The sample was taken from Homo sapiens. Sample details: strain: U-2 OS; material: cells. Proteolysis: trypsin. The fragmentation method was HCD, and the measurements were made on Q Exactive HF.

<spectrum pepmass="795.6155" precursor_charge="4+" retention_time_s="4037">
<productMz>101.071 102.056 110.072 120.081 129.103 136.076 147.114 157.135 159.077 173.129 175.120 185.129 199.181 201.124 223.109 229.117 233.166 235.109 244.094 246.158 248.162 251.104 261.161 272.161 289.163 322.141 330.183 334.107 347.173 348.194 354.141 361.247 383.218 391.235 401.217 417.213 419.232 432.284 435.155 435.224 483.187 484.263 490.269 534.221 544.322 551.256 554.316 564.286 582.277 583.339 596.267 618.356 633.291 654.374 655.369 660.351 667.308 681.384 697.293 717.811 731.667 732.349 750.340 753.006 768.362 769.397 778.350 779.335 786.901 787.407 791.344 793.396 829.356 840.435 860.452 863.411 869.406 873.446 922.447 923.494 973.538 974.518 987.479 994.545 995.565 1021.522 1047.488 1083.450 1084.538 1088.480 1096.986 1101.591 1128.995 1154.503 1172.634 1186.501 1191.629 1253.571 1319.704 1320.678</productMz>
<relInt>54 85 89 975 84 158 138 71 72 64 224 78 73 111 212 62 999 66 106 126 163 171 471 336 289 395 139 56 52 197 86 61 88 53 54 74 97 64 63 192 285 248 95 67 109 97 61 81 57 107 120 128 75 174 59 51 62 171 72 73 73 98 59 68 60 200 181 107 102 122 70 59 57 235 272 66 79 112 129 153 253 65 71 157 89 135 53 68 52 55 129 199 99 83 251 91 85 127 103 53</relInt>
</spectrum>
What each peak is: 233.166: a2; 120.081: imm. F; 261.161: b2; 322.141: int(SYA); 272.161: int(AVT); 484.263: y4; 840.435: y8; 175.120: y1; 769.397: y7; 348.194: b3; 435.224: int(LSYA); 654.374: y6; 136.076: imm. Y; 923.494: b8; 330.183: b3-18; 1096.986: b20^2; 246.158: y2; 583.339: y5; 1128.995: y21^2; 551.256: y10^2; 1186.501: y22^2; 110.072: imm. H; 383.218: y3; 102.056: imm. E; 1154.503: y22-64^2; 564.286: b5-18; 717.811: y13^2; 987.479: y9; 791.344: y22^3; 753.006: y21^3; 334.107: int(EGM[Oxidation]); 1088.480: b20-17^2
Leading candidate: FLSYALIDPTHEGTAEGM[Oxidation]ENM[Oxidation]ADAVTHAR
Posterior probability: 0.98
Modifications: oxidation on M18 and oxidation on M21
Elemental formula: C135H207N37O48S2
Mass error: -0.2 ppm
Explained intensity: 48%
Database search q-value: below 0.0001
Taxon: Homo sapiens
Measured neutral mass: 3178.433 Da
Residues the ladder does not order: F1-L2, Y4-I7, P9-E16, G17-E19